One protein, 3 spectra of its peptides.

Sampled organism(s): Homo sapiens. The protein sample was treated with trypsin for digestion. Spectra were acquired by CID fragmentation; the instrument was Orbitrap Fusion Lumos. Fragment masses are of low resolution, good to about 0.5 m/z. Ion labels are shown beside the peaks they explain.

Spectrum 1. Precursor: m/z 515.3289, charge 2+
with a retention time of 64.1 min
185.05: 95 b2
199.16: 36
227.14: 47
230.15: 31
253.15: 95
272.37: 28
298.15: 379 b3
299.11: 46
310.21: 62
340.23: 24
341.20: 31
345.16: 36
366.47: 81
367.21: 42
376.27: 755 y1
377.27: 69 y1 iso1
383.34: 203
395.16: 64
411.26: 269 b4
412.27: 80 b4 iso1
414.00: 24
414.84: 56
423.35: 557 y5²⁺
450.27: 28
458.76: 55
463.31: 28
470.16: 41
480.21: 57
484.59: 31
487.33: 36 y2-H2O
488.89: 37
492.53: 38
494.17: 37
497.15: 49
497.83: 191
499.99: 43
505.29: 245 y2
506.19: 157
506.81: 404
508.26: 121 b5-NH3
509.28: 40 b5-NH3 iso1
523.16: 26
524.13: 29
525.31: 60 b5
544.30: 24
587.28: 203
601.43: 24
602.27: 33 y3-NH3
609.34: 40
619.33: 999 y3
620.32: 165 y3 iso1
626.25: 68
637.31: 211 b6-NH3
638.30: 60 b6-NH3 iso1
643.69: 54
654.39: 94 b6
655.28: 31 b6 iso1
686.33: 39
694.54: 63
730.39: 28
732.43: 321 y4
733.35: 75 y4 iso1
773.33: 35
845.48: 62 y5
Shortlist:
* LALLNEK[+229.1629] | 99%

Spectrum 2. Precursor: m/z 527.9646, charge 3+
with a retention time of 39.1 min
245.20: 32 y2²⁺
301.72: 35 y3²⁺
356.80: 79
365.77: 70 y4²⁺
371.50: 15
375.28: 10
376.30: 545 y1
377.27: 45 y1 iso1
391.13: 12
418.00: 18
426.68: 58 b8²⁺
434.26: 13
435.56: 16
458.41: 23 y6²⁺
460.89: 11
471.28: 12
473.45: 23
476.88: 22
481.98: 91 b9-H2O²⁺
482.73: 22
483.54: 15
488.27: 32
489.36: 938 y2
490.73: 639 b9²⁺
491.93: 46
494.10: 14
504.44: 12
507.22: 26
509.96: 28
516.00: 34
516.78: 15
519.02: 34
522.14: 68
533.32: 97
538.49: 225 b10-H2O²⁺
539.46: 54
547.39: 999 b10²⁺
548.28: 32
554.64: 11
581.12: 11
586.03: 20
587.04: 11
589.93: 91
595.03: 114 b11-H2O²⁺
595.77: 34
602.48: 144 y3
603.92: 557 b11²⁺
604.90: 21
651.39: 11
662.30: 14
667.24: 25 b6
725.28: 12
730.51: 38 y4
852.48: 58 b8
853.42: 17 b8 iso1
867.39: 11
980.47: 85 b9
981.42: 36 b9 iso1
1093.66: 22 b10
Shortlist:
* IHGTEEGQQILK[+229.1629] | 99%

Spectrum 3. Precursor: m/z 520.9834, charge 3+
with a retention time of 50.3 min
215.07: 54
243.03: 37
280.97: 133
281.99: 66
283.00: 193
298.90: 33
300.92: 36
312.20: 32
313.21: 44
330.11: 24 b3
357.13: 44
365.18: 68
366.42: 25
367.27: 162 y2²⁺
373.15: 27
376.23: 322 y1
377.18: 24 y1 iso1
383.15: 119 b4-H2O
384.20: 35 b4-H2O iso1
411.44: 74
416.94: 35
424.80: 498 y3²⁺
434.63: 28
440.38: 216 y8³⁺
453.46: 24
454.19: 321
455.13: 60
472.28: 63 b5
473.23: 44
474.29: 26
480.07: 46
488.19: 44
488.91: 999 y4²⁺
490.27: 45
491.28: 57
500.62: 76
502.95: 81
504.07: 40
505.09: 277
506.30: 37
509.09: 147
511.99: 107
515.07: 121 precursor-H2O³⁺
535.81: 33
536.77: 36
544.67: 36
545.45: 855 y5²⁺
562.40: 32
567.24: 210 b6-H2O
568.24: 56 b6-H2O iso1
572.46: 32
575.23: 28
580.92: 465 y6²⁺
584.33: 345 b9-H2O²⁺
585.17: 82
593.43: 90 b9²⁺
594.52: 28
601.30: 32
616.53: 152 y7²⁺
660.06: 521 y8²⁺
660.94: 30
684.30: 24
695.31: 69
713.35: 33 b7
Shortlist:
* ELSAALQDK[+229.1629]K[+229.1629] | 99%

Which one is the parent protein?
Nuclear mitotic apparatus protein 1 (NUMA1, Q14980).